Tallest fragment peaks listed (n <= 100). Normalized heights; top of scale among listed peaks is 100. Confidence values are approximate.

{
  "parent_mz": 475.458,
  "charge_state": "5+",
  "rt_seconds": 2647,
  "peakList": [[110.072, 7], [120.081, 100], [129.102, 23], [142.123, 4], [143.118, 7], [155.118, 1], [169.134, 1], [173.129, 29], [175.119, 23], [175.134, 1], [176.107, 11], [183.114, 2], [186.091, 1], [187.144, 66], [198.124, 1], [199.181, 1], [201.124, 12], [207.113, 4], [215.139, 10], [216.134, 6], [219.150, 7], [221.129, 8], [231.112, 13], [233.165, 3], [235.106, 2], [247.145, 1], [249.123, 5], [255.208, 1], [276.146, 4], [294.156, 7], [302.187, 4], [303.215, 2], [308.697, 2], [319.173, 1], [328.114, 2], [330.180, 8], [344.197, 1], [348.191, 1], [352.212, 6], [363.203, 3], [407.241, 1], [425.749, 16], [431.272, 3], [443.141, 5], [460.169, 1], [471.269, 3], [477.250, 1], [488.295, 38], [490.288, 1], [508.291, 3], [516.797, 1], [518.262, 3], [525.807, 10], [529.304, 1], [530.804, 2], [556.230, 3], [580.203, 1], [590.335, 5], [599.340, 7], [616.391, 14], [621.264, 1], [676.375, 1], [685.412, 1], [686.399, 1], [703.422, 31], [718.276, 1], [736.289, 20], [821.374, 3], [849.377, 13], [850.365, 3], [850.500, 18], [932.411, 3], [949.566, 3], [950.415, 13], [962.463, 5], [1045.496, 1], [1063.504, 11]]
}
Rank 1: TLGVHPDDDLLFTVFSKGQKR
Assignment confidence: firm
Alternatives: none
Elemental formula: C107H169N29O32 | Calculated monoisotopic mass: 2372.2488 Da | Share of listed intensity explained: 80% | Precursor neutral mass: 2372.254 Da
Fragment annotation: 110.072 imm. H | 120.081 imm. F | 173.129 int(TV-28) | 175.119 y1 | 183.114 int(TV-18) | 187.144 a2 | 198.124 int(SK-18) | 201.124 int(TV) | 207.113 int(FS-28) | 215.139 b2 | 216.134 int(SK) | 219.150 int(VF-28) | 221.129 int(FT-28) | 231.112 int(FT-18) | 235.106 int(FS) | 247.145 int(VF) | 249.123 int(FT) | 294.156 int(GVH) | 303.215 y2 | 308.697 y5(2+) | 328.114 int(PDD) | 330.180 int(FTV-18) | 348.191 int(FTV) | 352.212 y6(2+) | 363.203 int(FSK) | 407.241 int(LGVH) | 425.749 y7(2+) | 431.272 y3 | 443.141 int(PDDD) | 471.269 y4-17 | 488.295 y4 | 508.291 b5 | 516.797 y9-18(2+) | 525.807 y9(2+) | 590.335 y10-18(2+) | 599.340 y10(2+) | 616.391 y5 | 685.412 y6-18 | 686.399 y6-17 | 703.422 y6 | 850.500 y7 | 932.411 b9-18 | 949.566 y8 | 950.415 b9 | 1045.496 b10-18 | 1063.504 b10

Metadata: The biological source of the sample is Homo sapiens. The peptides result from digestion with trypsin. Peptide fragmentation: HCD.